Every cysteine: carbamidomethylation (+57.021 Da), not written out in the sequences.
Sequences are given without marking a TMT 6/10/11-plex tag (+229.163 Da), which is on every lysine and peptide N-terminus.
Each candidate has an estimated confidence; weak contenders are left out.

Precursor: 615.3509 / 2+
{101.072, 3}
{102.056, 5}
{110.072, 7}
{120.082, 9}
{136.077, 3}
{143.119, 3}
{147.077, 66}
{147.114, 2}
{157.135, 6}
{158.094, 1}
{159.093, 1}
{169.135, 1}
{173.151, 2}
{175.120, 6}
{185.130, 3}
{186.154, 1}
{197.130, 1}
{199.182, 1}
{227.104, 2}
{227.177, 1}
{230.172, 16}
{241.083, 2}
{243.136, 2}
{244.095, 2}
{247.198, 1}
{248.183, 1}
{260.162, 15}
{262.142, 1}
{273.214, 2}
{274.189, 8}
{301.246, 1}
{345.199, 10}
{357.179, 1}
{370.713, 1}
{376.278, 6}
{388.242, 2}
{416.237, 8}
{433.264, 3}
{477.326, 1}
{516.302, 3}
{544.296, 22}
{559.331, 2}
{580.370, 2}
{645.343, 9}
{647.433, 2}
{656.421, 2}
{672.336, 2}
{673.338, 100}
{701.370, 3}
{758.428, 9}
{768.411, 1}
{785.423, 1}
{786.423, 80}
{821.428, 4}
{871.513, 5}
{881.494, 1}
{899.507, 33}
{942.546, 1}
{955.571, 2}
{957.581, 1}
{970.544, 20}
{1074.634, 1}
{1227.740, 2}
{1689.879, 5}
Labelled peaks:
* 147.077 = y1 +Q
* 260.162 = y2 +I
* 345.199 = b1 +D
* 416.237 = b2 +A
* 544.296 = b3 +Q
* 673.338 = b4 +E
* 786.423 = b5 +L
* 899.507 = b6 +L
* 970.544 = b7 +A
* 243.136 = y2-17
* 768.411 = b5-18
* 881.494 = b6-18
* 388.242 = a2
* 516.302 = a3
* 645.343 = a4
* 758.428 = a5
* 871.513 = a6
* 942.546 = a7
* 157.135 = LA-28 internal
* 185.130 = LA internal
* 199.182 = LL-28 internal
* 227.177 = LL internal
* 101.072 = immonium Q
* 102.056 = immonium E
* 230.172 = cleaved tag
Rank 1: DAQELLAIQ
ID confidence: very high
Calculated monoisotopic mass: 1228.6866 Da | Backbone bonds with an ion: 8 of 8 | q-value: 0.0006 | From protein: Phasin (phaP1, Q0KBV4) | Precursor neutral mass: 1228.687 Da | Specificity: one end was not made by the enzyme | Residues whose order the peaks leave open: none

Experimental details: In terms of species, the sample is from Cupriavidus necator H16. The protease here was trypsin. Acquired on Q Exactive. Processing: isotope clusters collapsed and converted to charge 1; other peaks left as measured.